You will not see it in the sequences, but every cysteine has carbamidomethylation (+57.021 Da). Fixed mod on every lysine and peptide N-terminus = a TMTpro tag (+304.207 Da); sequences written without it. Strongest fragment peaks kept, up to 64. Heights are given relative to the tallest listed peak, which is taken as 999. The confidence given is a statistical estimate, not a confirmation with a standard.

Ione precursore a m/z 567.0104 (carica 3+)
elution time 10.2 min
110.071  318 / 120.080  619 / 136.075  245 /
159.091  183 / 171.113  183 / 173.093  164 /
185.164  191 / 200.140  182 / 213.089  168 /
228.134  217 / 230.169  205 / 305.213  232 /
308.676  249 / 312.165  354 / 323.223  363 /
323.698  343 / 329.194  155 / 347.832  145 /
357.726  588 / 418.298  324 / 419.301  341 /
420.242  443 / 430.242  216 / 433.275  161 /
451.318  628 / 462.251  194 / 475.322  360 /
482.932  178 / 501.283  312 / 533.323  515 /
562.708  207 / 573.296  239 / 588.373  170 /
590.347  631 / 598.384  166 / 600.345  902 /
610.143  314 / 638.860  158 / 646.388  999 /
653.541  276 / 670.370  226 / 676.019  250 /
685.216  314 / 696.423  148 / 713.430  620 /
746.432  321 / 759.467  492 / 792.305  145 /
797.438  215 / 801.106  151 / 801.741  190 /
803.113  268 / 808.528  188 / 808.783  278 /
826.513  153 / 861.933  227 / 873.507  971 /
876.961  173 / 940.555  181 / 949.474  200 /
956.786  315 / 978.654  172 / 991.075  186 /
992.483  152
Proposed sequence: LGNGINIIVATPGR
Match confidence: 99%
Could also be: n/a
Molecular formula: C69[13C]7H132N20[15N]2O21 | Monoisotopic mass: 1698.0113 Da | Error: -1.1 ppm | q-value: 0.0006 | Species: Homo sapiens | Residues whose order the peaks leave open: N3-G4, P12-R14
Ions assigned:
y_3 329.194
y_4 430.242
y_5 501.283
y_6 600.345
y_7 713.430
y_8 826.513
y_9 940.555
b_1 418.298
b_2 475.322
b_4 646.388
b_5 759.467
b_6 873.507
y_3-NH3 312.165
tag ion 305.213

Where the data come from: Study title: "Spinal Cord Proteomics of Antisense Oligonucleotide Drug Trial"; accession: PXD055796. Organism: Homo sapiens. Cleavage enzyme: trypsin. MS instrument: Orbitrap Astral | fragmentation: HCD.